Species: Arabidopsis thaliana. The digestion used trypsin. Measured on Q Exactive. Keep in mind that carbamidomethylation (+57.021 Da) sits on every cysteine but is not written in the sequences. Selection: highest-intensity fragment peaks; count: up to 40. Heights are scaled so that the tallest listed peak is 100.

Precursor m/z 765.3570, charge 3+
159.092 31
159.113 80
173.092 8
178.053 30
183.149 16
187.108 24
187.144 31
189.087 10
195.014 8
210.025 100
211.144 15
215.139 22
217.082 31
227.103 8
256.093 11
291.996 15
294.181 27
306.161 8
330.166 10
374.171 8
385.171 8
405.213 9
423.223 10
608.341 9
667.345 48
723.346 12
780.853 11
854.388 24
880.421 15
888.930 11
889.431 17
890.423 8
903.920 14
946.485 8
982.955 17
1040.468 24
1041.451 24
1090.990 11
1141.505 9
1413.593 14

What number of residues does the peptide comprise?
The peptide is 20 residues long.

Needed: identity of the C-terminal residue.
That is lysine (K).

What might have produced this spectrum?
  LTDGTVFDSSFERGDPFEFK	99%

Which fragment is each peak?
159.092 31 unassigned
159.113 80 unassigned
173.092 8 unassigned
178.053 30 unassigned
183.149 16 unassigned
187.108 24 unassigned
187.144 31 a2
189.087 10 unassigned
195.014 8 unassigned
210.025 100 unassigned
211.144 15 unassigned
215.139 22 b2
217.082 31 unassigned
227.103 8 unassigned
256.093 11 unassigned
291.996 15 unassigned
294.181 27 y2
306.161 8 unassigned
330.166 10 b3
374.171 8 int PFE
385.171 8 unassigned
405.213 9 y3-H2O
423.223 10 y3
608.341 9 unassigned
667.345 48 y5
723.346 12 unassigned
780.853 11 y13^2
854.388 24 y14^2
880.421 15 unassigned
888.930 11 unassigned
889.431 17 unassigned
890.423 8 unassigned
903.920 14 y15^2
946.485 8 unassigned
982.955 17 y17^2
1040.468 24 y18^2
1041.451 24 unassigned
1090.990 11 y19^2
1141.505 9 unassigned
1413.593 14 unassigned

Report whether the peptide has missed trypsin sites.
Missed after R13; count 1.